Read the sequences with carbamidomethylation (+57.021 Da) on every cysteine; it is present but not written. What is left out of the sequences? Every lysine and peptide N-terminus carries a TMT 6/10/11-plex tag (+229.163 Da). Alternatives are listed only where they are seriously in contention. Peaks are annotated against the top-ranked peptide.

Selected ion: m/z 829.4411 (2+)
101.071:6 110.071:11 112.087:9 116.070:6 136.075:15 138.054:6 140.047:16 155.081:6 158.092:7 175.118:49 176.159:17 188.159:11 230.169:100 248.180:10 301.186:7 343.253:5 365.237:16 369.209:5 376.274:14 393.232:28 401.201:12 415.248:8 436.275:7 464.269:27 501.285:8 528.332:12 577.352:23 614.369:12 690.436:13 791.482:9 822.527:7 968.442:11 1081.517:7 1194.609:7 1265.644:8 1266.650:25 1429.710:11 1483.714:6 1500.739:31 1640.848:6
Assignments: 175.118 -> y1 +R, 968.442 -> y9, 1081.517 -> y10 +I, 1194.609 -> y11 +L, 1265.644 -> y12 +A, 393.232 -> b1 +Y, 464.269 -> b2 +A, 577.352 -> b3 +L, 690.436 -> b4 +I, 791.482 -> b5 +T, 158.092 -> y1-NH3, 1266.650 -> b10-NH3, 365.237 -> a1, 436.275 -> a2, 112.087 -> immonium R-NH3, 136.075 -> immonium Y, 230.169 -> whole tag
Peptide: YALITYGNSAAER
Est. probability: 99%
Molecular formula: C71[13C]4H117N18[15N]O23
Calculated monoisotopic mass: 1656.8674 Da
Intensity explained: 61%
Bond coverage: 6 of 12
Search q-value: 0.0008
From protein: VWFA domain-containing protein (NEMVEDRAFT_v1g207953, A7S7E3)
Position in protein: 2438-2450
Measured neutral mass: 1656.868 Da
Stretches of unproven order: Y6-E12

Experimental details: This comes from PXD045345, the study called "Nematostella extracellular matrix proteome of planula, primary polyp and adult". Sample: Nematostella vectensis. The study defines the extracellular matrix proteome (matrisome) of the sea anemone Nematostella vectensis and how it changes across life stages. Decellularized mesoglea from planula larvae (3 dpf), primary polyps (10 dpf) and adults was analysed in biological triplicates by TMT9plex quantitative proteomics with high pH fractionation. Sample conditions: material: decellularized mesoglea (extracellular matrix). Proteolysis: trypsin. Spectrometer: Q Exactive.